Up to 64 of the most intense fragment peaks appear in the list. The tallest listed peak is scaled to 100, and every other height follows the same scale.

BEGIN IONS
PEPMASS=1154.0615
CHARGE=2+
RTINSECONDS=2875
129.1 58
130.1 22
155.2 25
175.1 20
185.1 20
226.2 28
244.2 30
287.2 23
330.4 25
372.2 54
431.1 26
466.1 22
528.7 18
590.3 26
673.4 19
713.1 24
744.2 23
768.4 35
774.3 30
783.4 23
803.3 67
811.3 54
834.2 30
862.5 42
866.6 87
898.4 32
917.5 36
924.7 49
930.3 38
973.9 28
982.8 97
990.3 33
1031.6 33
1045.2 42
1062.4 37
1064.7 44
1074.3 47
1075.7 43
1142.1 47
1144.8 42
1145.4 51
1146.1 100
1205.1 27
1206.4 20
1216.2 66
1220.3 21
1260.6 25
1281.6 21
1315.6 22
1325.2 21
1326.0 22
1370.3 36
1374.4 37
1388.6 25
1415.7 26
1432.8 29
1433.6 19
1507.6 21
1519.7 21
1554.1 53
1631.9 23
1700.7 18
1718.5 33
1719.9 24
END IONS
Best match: EAMEDGEIDGNKVTLDFAKPK (fairly confident)
Mods: none; Formula: C99H159N25O36S; Calculated monoisotopic mass: 2306.1100 Da; Mass error: -0.7 ppm; Bond coverage: 8 of 20; Precursor neutral mass: 2306.108 Da
Peak labels: 129.1: y1-H2O | 226.2: y2-H2O | 244.2: y2 | 372.2: y3 | 590.3: y5 | 744.2: b7-H2O | 866.6: y16++ | 990.3: b9 | 1145.4: prec-H2O++ | 1260.6: y11 | 1388.6: b13 | 1415.7: y13-NH3 | 1432.8: y13 | 1700.7: b16-NH3

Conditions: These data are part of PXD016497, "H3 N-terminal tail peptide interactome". Sample from Xenopus laevis. The sample: material: egg extract; extract: biotinylated H3.3 N-terminal tail peptide pull-down, streptavidin beads. Digest: trypsin. Precursors were fragmented using HCD; instrument: Orbitrap Fusion. Expect fragment mass errors of up to 0.5 m/z.